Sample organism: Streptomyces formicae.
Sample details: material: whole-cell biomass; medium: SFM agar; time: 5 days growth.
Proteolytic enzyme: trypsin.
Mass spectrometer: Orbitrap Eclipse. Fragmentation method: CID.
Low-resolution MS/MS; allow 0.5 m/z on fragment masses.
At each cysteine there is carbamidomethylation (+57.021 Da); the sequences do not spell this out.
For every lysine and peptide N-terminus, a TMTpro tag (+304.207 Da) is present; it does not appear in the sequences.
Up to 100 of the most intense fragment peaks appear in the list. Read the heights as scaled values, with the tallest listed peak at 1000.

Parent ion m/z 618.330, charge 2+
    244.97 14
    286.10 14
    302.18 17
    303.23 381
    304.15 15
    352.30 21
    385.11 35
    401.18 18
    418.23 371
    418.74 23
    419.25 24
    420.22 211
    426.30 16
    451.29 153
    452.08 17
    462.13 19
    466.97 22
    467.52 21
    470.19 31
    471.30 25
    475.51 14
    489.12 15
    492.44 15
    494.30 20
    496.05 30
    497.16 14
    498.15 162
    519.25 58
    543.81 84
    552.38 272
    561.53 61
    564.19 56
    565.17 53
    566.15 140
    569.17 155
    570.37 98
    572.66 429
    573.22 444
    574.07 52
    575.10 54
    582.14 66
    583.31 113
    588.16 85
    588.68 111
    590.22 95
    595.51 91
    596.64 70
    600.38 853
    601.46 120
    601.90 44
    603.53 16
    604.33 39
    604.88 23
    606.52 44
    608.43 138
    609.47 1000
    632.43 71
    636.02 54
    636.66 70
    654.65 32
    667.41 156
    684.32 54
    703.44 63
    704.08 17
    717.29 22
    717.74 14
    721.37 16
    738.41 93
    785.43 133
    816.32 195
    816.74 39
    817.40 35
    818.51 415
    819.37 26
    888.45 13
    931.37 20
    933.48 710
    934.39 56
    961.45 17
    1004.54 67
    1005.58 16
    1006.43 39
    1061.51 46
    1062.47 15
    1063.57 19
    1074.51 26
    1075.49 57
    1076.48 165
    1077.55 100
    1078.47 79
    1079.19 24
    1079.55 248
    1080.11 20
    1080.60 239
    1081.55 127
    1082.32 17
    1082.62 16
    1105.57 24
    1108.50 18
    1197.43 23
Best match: DVLADDAGR - almost certain
Mods: only the fixed ones | Elemental formula: C45[13C]7H87N13[15N]2O19 | Calculated monoisotopic mass: 1234.6478 Da | Backbone bonds with an ion: 8 of 8 | Protein match: Putative MerR-family transcriptional regulator (KY5_2353, A0A291Q6L6) | Measured neutral mass: 1234.645 Da | Order not shown by the fragments: none
Explained peaks:
303.23 y3
418.23 y4
420.22 b1
519.25 b2
609.47 p-H2O 2+
632.43 b3
703.44 b4
717.29 y7
816.32 y8
818.51 b5
819.37 b5 M+1
933.48 b6
934.39 b6 M+1
1004.54 b7
1005.58 b7 M+1
1061.51 b8
1062.47 b8 M+1